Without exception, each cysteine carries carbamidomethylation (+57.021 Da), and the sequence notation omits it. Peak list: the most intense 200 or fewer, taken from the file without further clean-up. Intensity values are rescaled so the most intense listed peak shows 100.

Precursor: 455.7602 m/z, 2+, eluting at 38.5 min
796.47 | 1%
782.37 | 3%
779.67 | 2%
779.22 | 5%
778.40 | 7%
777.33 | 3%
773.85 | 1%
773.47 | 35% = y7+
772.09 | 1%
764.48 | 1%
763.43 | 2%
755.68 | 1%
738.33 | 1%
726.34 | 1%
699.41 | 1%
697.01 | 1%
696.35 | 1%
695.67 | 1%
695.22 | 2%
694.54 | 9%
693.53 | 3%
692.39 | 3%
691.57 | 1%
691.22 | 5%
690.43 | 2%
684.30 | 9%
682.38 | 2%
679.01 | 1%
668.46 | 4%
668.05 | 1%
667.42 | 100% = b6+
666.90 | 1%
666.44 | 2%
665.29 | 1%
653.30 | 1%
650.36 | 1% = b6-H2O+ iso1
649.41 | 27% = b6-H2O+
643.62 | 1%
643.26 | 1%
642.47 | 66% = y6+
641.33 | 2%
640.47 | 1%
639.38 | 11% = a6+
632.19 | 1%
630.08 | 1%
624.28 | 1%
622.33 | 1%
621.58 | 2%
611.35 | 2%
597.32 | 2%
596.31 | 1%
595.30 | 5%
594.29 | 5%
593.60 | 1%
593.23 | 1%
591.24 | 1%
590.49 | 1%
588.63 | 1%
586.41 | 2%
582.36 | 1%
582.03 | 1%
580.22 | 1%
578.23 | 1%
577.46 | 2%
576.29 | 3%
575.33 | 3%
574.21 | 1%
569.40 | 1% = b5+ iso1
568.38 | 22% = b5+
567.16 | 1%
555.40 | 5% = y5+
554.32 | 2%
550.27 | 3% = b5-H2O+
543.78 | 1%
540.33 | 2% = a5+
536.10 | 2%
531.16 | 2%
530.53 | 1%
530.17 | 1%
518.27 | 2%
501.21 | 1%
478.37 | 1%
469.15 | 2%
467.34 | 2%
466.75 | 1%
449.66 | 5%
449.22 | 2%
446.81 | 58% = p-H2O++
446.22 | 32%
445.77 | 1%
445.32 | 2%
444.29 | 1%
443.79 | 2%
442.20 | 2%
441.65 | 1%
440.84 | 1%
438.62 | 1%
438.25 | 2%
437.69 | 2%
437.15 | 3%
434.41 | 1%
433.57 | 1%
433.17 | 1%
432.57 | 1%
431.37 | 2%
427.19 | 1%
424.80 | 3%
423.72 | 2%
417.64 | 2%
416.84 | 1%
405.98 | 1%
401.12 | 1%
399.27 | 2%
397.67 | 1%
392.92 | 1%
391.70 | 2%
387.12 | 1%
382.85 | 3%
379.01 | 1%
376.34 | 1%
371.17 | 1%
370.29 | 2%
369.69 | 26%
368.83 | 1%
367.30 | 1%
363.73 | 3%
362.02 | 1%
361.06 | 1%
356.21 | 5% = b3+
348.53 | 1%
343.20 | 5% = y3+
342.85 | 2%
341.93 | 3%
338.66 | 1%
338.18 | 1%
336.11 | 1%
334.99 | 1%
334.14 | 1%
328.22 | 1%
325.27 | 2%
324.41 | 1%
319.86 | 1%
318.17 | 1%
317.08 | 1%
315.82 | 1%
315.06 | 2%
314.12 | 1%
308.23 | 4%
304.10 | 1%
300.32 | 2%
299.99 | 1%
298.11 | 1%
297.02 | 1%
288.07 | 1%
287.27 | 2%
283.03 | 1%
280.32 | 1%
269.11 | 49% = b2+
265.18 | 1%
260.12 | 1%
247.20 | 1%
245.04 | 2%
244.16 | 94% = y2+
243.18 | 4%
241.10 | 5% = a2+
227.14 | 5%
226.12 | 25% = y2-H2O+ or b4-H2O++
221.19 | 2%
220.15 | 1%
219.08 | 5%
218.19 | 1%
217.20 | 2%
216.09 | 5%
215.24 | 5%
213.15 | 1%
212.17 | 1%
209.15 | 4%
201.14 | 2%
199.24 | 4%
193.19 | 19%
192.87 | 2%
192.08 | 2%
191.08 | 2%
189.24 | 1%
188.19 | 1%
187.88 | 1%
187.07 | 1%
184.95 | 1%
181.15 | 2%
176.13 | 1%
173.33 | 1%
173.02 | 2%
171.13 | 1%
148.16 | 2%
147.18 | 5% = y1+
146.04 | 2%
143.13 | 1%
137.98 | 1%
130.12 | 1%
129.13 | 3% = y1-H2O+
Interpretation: HMSIVVPK (prob. 99%)
Modified residues: none
Elemental formula: C41H71N11O10S
Error: -5.2 ppm
Intensity explained: 57%
Backbone bonds with an ion: 6 of 7
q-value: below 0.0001
Protein's organism: Prymnesium parvum

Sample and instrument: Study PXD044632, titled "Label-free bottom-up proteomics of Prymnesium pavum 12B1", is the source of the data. The specimen is from Prymnesium parvum. Sample conditions: strain: 12B1; material: lyophilized cell pellet; extract: tryptic peptides (urea/SDS lysate). Enzymatic digestion was performed using trypsin. For these measurements the instrument was Orbitrap Fusion and fragmentation was done by CID. Expect fragment mass errors of up to 0.5 m/z.